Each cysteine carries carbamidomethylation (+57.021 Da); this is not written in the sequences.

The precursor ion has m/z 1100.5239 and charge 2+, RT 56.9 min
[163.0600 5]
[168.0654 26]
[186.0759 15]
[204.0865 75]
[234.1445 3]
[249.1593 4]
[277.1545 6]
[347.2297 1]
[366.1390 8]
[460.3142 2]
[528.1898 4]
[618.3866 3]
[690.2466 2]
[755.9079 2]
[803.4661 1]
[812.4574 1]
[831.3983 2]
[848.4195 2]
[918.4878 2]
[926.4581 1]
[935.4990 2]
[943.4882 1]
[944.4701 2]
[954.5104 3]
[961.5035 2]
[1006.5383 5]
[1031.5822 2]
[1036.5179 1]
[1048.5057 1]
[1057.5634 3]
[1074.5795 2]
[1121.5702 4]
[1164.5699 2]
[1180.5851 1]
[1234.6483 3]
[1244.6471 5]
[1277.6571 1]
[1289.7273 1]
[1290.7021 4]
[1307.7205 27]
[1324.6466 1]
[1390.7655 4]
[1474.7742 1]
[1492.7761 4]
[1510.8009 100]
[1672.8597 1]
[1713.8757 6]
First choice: YLIDAN[Glycan:HexNAc2Hex3]GTLISK
Probability correct: 0.90
Elemental formula: C93H154N16O44; Monoisotopic mass: 2199.0305 Da; Cleavages seen: 7 of 11; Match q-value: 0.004; Protein: Uncharacterized protein (100115743, A0A7M7LIW5); Residues: 182-193; Precursor neutral mass: 2199.033 Da; Order taken from the database: Y1-L2, A5-N6, G7-T8, S11-K12
Peak assignments:
[163.0600 5] unknown
[168.0654 26] HexNAc-2H2O oxonium
[186.0759 15] HexNAc-H2O oxonium
[204.0865 75] HexNAc oxonium
[234.1445 3] y2
[249.1593 4] a2
[277.1545 6] b2
[347.2297 1] y3
[366.1390 8] HexHexNAc oxonium
[460.3142 2] y4
[528.1898 4] Hex2HexNAc oxonium
[618.3866 3] y6
[690.2466 2] unknown
[755.9079 2] Y1²⁺
[803.4661 1] y8
[812.4574 1] unknown
[831.3983 2] b8-NH3
[848.4195 2] b8
[918.4878 2] y9
[926.4581 1] unknown
[935.4990 2] unknown
[943.4882 1] b9-H2O
[944.4701 2] b9-NH3
[954.5104 3] unknown
[961.5035 2] b9
[1006.5383 5] unknown
[1031.5822 2] y10
[1036.5179 1] unknown
[1048.5057 1] unknown
[1057.5634 3] b10-NH3
[1074.5795 2] b10
[1121.5702 4] unknown
[1164.5699 2] unknown
[1180.5851 1] unknown
[1234.6483 3] unknown
[1244.6471 5] unknown
[1277.6571 1] unknown
[1289.7273 1] unknown
[1290.7021 4] unknown
[1307.7205 27] Y0
[1324.6466 1] unknown
[1390.7655 4] unknown
[1474.7742 1] unknown
[1492.7761 4] unknown
[1510.8009 100] Y1
[1672.8597 1] unknown
[1713.8757 6] Y2

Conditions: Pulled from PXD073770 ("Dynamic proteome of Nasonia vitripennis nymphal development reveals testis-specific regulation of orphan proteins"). The specimen is from Nasonia vitripennis. For digestion, trypsin was used. Mass spectrometer: Q Exactive HF.